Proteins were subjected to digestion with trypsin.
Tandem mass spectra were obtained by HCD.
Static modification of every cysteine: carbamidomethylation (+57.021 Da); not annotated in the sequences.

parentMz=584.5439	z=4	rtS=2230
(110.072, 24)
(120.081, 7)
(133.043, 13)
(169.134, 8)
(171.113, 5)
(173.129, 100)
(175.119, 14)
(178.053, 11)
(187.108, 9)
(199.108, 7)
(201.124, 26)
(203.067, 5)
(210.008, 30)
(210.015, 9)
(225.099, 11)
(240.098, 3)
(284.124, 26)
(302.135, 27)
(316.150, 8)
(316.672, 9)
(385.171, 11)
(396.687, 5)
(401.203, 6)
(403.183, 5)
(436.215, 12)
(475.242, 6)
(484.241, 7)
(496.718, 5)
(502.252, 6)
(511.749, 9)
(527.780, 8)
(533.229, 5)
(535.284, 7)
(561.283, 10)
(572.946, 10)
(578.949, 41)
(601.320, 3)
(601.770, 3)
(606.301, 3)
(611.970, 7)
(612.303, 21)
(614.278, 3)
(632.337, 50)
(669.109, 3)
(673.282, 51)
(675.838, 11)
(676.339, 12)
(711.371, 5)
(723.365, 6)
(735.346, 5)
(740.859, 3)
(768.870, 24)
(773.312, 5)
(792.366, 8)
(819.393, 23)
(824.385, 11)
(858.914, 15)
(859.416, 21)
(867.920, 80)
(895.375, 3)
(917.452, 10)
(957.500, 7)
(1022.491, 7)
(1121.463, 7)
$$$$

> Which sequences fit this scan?
SLDSVVPTGETQVSSHVHYHR, high

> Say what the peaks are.
  110.072 imm H
  171.113 internal PT-CO
  173.129 a2
  175.119 y1
  187.108 internal SV
  199.108 internal PT
  201.124 b2
  203.067 internal DS
  225.099 internal SH
  284.124 internal DSV-H2O
  302.135 internal DSV
  316.150 b3
  385.171 b4-H2O
  401.203 internal DSVV
  403.183 b4
  475.242 y3
  484.241 b5-H2O
  502.252 b5
  511.749 y8²⁺
  561.283 y9²⁺
  578.949 y15³⁺
  601.320 b6
  611.970 y16³⁺
  612.303 y4
  614.278 internal PTGETQ
  675.838 y11²⁺
  676.339 y11²⁺ 13C
  711.371 y5
  768.870 y13²⁺
  819.393 y14²⁺
  858.914 y15-H2O²⁺
  859.416 y15-H2O²⁺ 13C
  867.920 y15²⁺
  917.452 y16²⁺
  1022.491 y8

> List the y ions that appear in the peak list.
y1, y3, y4, y5, y8, y9, y11, y13, y14, y15 and y16.

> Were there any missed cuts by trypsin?
Zero missed sites.

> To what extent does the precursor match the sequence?
Calculation gives m/z 584.5411, hence an error of +4.8 ppm.

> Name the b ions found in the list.
b2, b3, b4, b5 and b6.